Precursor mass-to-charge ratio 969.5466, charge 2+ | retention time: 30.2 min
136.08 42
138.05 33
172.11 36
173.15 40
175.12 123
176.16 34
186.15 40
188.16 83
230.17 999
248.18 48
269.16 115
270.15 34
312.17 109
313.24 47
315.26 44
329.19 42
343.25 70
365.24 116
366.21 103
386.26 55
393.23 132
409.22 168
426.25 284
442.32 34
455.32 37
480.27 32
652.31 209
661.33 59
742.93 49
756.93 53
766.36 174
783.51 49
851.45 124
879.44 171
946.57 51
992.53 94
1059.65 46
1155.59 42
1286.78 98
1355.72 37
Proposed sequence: (tmt)-YSGDNLIYK(tmt)PPGR
Match confidence: very strong
Could also be: n/a
Modifications: a TMT 6/10/11-plex tag on the N-terminus and a TMT 6/10/11-plex tag on K9; Intensity explained: 77%; Bonds covered: 10 of 12; Organism: Rattus norvegicus; Neutral mass: 1937.079 Da; Residues the ladder does not order: G3-D4, P11-G12
Matched peaks: cleaved tag at 230.17, y4 at 426.25, b4 at 652.31, b5 at 766.36, b6 at 879.44, y4-NH3 at 409.22, b1 at 393.23, a6 at 851.45, y1 at 175.12, a1 at 365.24, y3-NH3 at 312.17, y9 at 1286.78, b7 at 992.53, b9 2+ at 756.93, y6 at 946.57, y5 at 783.51, y7 at 1059.65, b8 at 1155.59, imm Y at 136.08, y3 at 329.19, K(tmt)P internal at 455.32, b2 at 480.27

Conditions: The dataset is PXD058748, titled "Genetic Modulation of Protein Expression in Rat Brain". Taxonomy: Rattus norvegicus. The proteins were cleaved with trypsin. Fragment spectra were generated by HCD and measured on Orbitrap Fusion.